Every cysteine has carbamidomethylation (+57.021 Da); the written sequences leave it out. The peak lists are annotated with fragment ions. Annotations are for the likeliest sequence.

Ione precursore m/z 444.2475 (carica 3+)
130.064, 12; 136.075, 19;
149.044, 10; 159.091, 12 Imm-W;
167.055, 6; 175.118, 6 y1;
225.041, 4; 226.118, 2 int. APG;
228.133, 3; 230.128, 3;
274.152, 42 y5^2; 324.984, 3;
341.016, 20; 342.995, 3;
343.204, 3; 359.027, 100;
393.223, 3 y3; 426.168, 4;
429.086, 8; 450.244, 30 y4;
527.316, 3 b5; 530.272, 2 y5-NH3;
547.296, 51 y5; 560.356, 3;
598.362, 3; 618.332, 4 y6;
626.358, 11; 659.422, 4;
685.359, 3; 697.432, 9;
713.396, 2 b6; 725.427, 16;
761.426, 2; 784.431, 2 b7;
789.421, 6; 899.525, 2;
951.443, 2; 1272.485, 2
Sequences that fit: {"GKELVWAPGAFR": "99%"}
Mods: none
Elemental formula: C63H95N17O15
Precursor mass error: +1.0 ppm
Explained intensity: 38%
Backbone bonds with an ion: 6 of 11
Protein: Decaprenylphosphoryl-2-keto-beta-D-erythro-pentose reductase (dprE2, A0R610)
Protein's organism: Mycolicibacterium smegmatis
Order not shown by the fragments: G1-V5, A10-F11

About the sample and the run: The sample comes from Mycolicibacterium smegmatis. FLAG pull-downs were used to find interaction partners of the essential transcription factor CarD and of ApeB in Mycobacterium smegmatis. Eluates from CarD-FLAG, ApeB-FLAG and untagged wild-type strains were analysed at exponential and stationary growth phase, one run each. The sample: material: cells; genotype: CarD-FLAG; treatment: anhydrotetracycline induction; dose: 1 ng/mL anhydrotetracycline; time: exponential phase (6 h); medium: Middlebrook 7H9 with 0.2% glycerol and 0.05% Tween 80; extract: anti-FLAG immunoprecipitation eluate. Protein cleavage by trypsin. The peptide ions were fragmented by HCD; the mass spectrometer was Orbitrap Fusion Lumos.